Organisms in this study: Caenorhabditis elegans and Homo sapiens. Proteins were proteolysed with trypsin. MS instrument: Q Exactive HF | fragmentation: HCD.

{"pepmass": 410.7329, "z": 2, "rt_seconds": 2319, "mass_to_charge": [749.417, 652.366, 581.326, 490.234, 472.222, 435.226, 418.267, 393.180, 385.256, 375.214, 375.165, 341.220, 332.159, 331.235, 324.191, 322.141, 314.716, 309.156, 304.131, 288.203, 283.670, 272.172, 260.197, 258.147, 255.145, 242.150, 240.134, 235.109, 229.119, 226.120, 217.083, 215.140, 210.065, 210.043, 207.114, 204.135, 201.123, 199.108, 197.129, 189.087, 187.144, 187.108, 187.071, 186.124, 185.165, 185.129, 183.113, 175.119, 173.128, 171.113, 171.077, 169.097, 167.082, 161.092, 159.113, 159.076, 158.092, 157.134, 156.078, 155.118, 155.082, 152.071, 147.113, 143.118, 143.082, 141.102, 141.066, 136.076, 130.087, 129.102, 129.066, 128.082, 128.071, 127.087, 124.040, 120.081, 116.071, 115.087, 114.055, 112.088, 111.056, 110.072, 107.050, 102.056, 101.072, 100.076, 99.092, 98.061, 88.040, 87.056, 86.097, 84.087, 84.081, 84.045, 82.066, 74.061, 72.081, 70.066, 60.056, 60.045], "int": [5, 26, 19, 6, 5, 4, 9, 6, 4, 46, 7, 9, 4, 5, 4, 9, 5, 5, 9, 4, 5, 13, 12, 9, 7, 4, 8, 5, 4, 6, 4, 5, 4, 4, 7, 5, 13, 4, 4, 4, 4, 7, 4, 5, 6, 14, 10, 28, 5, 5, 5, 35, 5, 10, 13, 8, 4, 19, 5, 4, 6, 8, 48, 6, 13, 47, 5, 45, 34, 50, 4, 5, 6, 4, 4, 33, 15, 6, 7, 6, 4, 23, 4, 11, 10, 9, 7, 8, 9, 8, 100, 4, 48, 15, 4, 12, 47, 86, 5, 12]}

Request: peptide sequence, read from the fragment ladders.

The precursor at m/z 410.7329, charge 2+, has a neutral mass of 819.451 Da.

y series read C-terminus first; origin at water plus a proton (19.018):
y1 147.113: +128.095 = K
y2 260.197: +113.084 = L/I
y3 331.235: +71.038 = A
y4 418.267: +87.032 = S
y5 581.326: +163.059 = Y
y6 652.366: +71.040 = A
y7 749.417: +97.051 = P
Subtract the last y ion from the whole peptide (MH+): 71.04 = A

The b ions, taken from the N-terminus, build up from a proton (1.007):
b2 169.097: +168.090 = a gap (could be A + P, in either order)
b3 240.134: +71.037 = A
b5 490.234: +250.100 = a gap (could be S + Y, in either order)
MH+ minus water minus the last b ion: 312.21 = maybe R + R

The sequence assigned to this spectrum is APAYSALK, and its computed mass is 819.449 Da. The steps do not tell L from I, so the letters chosen there are not shown by the ladders.

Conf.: high
Ions assigned: imm. L/I (86.097) | imm. P (70.066) | y1-H2O (129.102) | imm. K-NH3 (84.081) | y1 (147.113) | a2 (141.102) | y7²⁺ (375.214) | imm. Y (136.076) | b2 (169.097) | y1-NH3 (130.087) | y6 (652.366) | internal AL-CO (157.134) | y5 (581.326) | internal AL (185.129) | y4-NH3²⁺ (201.123) | imm. S (60.045) | y2 (260.197) | internal AYS-H2O (304.131) | y4 (418.267) | internal AYS (322.141) | internal SA (159.076) | b3 (240.134) | internal AY-CO (207.114) | b5 (490.234) | internal AY (235.109) | y3 (331.235) | internal SA-H2O (141.066) | b5-H2O (472.222) | y7 (749.417) | internal YSAL (435.226) | internal PAY (332.159)